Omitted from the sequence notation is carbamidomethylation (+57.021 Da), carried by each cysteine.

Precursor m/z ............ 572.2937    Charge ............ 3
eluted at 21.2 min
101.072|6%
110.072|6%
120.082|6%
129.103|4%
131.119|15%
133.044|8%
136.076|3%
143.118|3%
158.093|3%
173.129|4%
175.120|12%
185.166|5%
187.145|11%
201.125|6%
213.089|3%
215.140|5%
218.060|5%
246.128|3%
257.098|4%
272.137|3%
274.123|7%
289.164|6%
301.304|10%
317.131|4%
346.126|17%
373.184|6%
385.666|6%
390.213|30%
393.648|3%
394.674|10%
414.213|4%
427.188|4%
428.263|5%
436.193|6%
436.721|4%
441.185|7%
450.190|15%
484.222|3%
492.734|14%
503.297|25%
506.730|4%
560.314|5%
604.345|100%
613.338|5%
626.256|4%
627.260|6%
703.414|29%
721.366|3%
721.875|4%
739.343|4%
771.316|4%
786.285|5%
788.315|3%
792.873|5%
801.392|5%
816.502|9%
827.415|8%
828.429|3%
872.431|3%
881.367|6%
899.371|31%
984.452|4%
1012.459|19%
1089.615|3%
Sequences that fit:
1) LCTDHGSQLVTITNR | 99%
Elemental formula: C70H119N23O25S
Monoisotopic mass: 1713.8468 Da
Share of listed intensity explained: 67%
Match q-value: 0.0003
Neutral mass: 1713.859 Da
Residues the ladder does not order: T3-D4, G6-S7
Fragment matches: 101.072 -> imm(Q), 110.072 -> imm(H), 133.044 -> imm(C(cam)), 158.093 -> y(1)-NH3, 173.129 -> VT-CO internal, 175.120 -> y(1), 187.145 -> TI-CO internal, 201.125 -> VT internal, 215.140 -> TI internal, 246.128 -> a(2), 272.137 -> y(2)-NH3, 274.123 -> b(2), 289.164 -> y(2), 373.184 -> y(3)-NH3, 390.213 -> y(3), 441.185 -> b(8)-H2O^2, 450.190 -> b(8)^2, 503.297 -> y(4), 506.730 -> b(9)^2, 604.345 -> y(5), 613.338 -> y(11)^2, 627.260 -> b(5), 703.414 -> y(6), 771.316 -> b(7), 792.873 -> y(14)-NH3^2, 801.392 -> y(14)^2, 816.502 -> y(7), 881.367 -> b(8)-H2O, 899.371 -> b(8), 1012.459 -> b(9)

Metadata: The sample analysed here came from Homo sapiens. The sample: material: explant culture medium; clinical group: normal (Collins grade 0-1); treatment: mechanical injury + TNF-alpha/IL-6/sIL-6R; dose: 60% strain impact; 25 ng/mL TNF-alpha + 50 ng/mL IL-6 + 250 ng/mL sIL-6R; time: pooled medium days 3-21; medium: low-glucose phenol red-free DMEM. Proteolytic enzyme: trypsin. Spectra from Q Exactive HF-X, fragmentation method HCD.